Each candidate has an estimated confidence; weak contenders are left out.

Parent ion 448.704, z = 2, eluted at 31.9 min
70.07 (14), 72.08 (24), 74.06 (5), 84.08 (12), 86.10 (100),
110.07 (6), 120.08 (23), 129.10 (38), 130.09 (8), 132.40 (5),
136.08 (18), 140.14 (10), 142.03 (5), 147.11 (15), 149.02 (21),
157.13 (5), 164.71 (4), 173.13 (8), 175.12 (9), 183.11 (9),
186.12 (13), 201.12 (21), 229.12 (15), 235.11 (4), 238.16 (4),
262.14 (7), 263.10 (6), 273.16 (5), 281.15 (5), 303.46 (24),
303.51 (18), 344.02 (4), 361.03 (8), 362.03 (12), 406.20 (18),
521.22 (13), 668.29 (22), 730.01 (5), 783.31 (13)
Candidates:
- IDDAYGDK, fairly confident
Modifications: none | Molecular formula: C38H57N9O16 | Calculated monoisotopic mass: 895.3923 Da | Intensity explained: 48% | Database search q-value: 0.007 | Source protein: Glycine cleavage system P protein (Gldc, Q9VH09) | Position in protein: 965-972 | Species: Drosophila melanogaster | Neutral mass: 895.393 Da | Order taken from the database: D3-G6
Peak labels:
70.07 (14) <none>, 72.08 (24) <none>, 74.06 (5) <none>, 84.08 (12) <K-NH3 immonium>, 86.10 (100) <L/I immonium>,
110.07 (6) <none>, 120.08 (23) <none>, 129.10 (38) <y1-H2O>, 130.09 (8) <y1-NH3>, 132.40 (5) <none>,
136.08 (18) <Y immonium>, 140.14 (10) <none>, 142.03 (5) <none>, 147.11 (15) <y1>, 149.02 (21) <none>,
157.13 (5) <none>, 164.71 (4) <none>, 173.13 (8) <none>, 175.12 (9) <none>, 183.11 (9) <none>,
186.12 (13) <none>, 201.12 (21) <a2>, 229.12 (15) <b2>, 235.11 (4) <none>, 238.16 (4) <none>,
262.14 (7) <y2>, 263.10 (6) <none>, 273.16 (5) <none>, 281.15 (5) <none>, 303.46 (24) <none>,
303.51 (18) <none>, 344.02 (4) <none>, 361.03 (8) <none>, 362.03 (12) <none>, 406.20 (18) <none>,
521.22 (13) <none>, 668.29 (22) <y6>, 730.01 (5) <none>, 783.31 (13) <y7>

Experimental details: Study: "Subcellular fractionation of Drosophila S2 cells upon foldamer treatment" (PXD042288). Source organism: Drosophila melanogaster. Sample conditions: material: cultured cells; medium: Schneider's Drosophila medium; time: 48 h. Digested with trypsin. Fragmentation was carried out by HCD, with Q Exactive HF as the instrument.